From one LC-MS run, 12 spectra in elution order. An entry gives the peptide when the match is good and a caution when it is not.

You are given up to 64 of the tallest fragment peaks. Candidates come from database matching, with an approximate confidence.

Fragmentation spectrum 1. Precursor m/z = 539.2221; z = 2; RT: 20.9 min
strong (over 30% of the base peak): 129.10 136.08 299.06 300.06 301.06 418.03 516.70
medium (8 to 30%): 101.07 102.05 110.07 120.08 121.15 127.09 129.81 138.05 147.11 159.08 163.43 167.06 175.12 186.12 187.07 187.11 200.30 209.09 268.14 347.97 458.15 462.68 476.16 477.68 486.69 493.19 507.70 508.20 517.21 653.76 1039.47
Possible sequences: unknown

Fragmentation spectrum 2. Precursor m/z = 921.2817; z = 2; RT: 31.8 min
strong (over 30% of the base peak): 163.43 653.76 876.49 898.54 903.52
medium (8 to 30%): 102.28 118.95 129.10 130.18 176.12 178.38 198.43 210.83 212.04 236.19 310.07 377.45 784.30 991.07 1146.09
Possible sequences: not identified

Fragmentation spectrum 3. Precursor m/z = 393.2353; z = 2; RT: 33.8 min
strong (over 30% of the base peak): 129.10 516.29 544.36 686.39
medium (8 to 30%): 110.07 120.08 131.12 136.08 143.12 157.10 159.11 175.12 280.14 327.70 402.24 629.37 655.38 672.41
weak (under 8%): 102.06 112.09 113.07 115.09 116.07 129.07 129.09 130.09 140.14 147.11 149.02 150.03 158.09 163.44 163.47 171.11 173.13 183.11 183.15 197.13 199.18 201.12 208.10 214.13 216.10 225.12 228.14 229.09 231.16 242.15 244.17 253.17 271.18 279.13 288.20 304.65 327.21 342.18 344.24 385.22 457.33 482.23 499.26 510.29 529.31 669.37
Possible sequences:
* VGLNNLR 99%
Explained intensity: 50%
Marked peaks: 175.12 y1, 288.20 y2, 402.24 y3, 516.29 y4, 629.37 y5, 686.39 y6, 157.10 b2, 158.09 y1-NH3, 271.18 y2-NH3, 385.22 y3-NH3, 499.26 y4-NH3, 669.37 y6-NH3, 129.10 a2, 143.12 int. GL-CO, 171.11 int. GL, 228.14 int. LN, 229.09 int. NN, 342.18 int. LNN, 112.09 R-NH3 immonium

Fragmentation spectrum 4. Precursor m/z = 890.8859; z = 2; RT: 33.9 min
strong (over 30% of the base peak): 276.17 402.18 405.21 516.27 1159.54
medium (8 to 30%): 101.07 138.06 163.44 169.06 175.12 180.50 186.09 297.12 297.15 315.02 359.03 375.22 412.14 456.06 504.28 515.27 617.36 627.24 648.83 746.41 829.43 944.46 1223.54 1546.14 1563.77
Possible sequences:
* EGQDQSQDM(ox)ELVETR 99%
Explained intensity: 47%
Marked peaks: 175.12 y1, 276.17 y2, 405.21 y3, 504.28 y4, 617.36 y5, 746.41 y6, 1223.54 y10, 169.06 b2-H2O, 297.12 b3-H2O, 412.14 b4-H2O, 627.24 b6-H2O, 186.09 int. GQ, 101.07 Q immonium

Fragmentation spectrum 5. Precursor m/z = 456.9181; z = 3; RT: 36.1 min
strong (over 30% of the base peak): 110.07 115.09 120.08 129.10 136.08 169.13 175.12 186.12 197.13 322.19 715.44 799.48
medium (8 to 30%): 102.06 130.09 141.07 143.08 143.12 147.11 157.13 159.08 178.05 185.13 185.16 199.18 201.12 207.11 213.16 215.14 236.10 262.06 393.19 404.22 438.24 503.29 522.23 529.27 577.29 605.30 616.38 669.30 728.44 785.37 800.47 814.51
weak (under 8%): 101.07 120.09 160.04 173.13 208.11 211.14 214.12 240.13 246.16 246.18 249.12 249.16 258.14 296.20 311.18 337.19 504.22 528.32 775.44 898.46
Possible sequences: unknown

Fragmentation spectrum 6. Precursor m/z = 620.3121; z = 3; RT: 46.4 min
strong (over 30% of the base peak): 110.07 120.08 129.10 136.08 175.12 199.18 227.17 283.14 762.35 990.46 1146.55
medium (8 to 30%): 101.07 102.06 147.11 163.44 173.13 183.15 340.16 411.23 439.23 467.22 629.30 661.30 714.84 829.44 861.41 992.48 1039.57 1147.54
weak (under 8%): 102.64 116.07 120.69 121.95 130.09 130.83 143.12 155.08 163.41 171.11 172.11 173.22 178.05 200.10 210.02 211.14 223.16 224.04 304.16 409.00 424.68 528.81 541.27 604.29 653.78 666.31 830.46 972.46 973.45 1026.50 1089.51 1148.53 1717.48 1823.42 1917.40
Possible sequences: no confident match

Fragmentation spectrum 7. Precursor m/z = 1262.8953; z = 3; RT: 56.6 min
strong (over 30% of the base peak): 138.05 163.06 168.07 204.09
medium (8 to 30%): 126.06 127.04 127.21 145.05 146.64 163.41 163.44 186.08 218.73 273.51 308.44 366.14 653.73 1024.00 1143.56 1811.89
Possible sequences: unassigned

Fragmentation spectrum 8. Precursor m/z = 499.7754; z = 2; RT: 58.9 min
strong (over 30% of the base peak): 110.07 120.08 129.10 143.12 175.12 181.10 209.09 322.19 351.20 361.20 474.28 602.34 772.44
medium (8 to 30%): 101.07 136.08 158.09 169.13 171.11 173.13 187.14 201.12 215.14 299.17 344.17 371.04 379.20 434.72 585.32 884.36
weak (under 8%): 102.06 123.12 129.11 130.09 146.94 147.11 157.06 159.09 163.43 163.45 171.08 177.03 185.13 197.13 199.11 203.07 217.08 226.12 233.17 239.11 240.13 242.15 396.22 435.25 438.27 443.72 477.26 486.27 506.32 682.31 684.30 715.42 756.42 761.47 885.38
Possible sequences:
* EPGLQIWR 99%
Explained intensity: 38%
Marked peaks: 175.12 y1, 361.20 y2, 474.28 y3, 602.34 y4, 715.42 y5, 772.44 y6, 435.25 y7++, 158.09 y1-NH3, 344.17 y2-NH3, 585.32 y4-NH3, 209.09 b2-H2O, 379.20 b4-H2O, 102.06 a1, 199.11 a2, 299.17 int. GLQ, 396.22 int. PGLQ, 101.07 Q immonium, 129.11 R immonium, 159.09 W immonium

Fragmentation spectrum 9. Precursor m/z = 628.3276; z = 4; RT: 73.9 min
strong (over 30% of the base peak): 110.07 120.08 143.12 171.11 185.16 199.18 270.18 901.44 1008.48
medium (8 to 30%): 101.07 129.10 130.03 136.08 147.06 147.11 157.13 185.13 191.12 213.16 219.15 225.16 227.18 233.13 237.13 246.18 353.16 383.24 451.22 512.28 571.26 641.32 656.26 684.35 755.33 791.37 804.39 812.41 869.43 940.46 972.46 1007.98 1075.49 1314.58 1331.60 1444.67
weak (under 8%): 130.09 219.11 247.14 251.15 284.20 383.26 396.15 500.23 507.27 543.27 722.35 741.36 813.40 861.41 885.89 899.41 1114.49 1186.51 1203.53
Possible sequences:
* GLVLIAFSQHLQQC[+71.0371]PYEEHVK 90%
Marked peaks: 147.11 y1, 246.18 y2, 383.24 y3, 512.28 y4, 641.32 y5, 804.39 y6, 901.44 y7, 451.22 y7++, 1075.49 y8, 1331.60 y10, 791.37 y12++, 972.46 y15++, 1007.98 y16++, 171.11 b2, 270.18 b3, 383.26 b4, 129.10 y1-H2O, 130.09 y1-NH3, 1186.51 y9-NH3, 1314.58 y10-NH3, 143.12 a2, 157.13 int. IA-CO, 185.13 int. IA, 185.16 int. LV-CO, 191.12 int. AF-CO, 199.18 int. LI-CO, 213.16 int. LV, 219.11 int. AF, 227.18 int. LI, 237.13 int. HV, 251.15 int. HL, 353.16 int. SQH, 396.15 int. EEH, 500.23 int. FSQH, 507.27 int. QHLQ, 656.26 int. PYEEH, 755.33 int. PYEEHV, 101.07 Q immonium, 110.07 H immonium, 120.08 F immonium, 136.08 Y immonium, 1008.48 y16++ 13C

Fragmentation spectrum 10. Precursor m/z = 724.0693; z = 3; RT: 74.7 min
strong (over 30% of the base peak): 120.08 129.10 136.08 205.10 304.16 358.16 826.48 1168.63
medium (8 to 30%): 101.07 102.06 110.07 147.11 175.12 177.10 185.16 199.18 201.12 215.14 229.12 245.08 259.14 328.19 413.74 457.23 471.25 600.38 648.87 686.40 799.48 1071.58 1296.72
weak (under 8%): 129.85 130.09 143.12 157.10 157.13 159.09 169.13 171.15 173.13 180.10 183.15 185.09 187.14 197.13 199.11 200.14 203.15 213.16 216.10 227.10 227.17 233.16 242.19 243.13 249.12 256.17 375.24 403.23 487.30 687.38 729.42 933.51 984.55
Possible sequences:
* FGVVLDEIKPSSAPELQAIR isolated at M+1 90%
Explained intensity: 76%
Marked peaks: 175.12 y1, 487.30 y4, 600.38 y5, 729.42 y6, 826.48 y7, 413.74 y7++, 984.55 y9, 1071.58 y10, 1168.63 y11, 1296.72 y12, 648.87 y12++, 933.51 y17++, 205.10 b2, 304.16 b3, 403.23 b4, 177.10 a2, 375.24 a4, 129.10 int. GV-CO, 157.10 int. GV, 185.09 int. PS, 185.16 int. VL-CO, 199.11 int. PE-CO, 201.12 int. LD-CO, 213.16 int. VL, 215.14 int. EI-CO, 227.10 int. PE, 229.12 int. LD, 242.19 int. IK, 243.13 int. EI, 245.08 int. DE, 256.17 int. GVV, 328.19 int. VLD, 358.16 int. LDE, 457.23 int. VLDE, 471.25 int. LDEI, 101.07 Q immonium, 102.06 E immonium, 120.08 F immonium

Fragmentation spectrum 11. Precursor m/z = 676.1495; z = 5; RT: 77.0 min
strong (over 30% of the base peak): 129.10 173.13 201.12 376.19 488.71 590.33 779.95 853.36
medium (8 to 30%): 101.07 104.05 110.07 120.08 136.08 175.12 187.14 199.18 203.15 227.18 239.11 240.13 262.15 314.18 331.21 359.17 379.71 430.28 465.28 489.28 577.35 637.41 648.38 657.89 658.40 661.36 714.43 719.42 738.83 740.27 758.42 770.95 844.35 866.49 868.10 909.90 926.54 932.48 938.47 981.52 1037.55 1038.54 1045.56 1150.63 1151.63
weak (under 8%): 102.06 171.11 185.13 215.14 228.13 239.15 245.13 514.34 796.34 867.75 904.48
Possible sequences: no peptide assigned

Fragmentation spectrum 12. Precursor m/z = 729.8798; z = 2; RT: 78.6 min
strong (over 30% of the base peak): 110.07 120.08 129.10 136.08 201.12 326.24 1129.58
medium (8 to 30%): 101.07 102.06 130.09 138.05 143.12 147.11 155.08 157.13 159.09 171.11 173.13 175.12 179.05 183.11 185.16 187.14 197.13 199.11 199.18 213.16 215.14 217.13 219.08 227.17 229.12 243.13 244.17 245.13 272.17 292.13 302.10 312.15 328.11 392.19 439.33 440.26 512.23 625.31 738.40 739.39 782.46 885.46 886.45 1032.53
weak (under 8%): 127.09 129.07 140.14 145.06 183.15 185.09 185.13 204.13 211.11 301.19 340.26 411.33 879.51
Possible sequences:
* EVTPFFIIYC[+71.0371]R 90%
Marked peaks: 175.12 y1, 625.31 y4, 738.40 y5, 885.46 y6, 1032.53 y7, 1129.58 y8, 229.12 b2, 211.11 b2-H2O, 312.15 b3-H2O, 102.06 a1, 201.12 a2, 392.19 int. PFF, 120.08 F immonium, 136.08 Y immonium

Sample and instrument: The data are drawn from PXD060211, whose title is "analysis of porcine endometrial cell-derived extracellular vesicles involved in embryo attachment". The sample under study is from Sus scrofa domesticus. Sample conditions: strain: primary endometrial cells; material: extracellular vesicles from cell culture medium; medium: DMEM without fetal bovine serum. Proteins were proteolysed with trypsin. MS used: Q Exactive.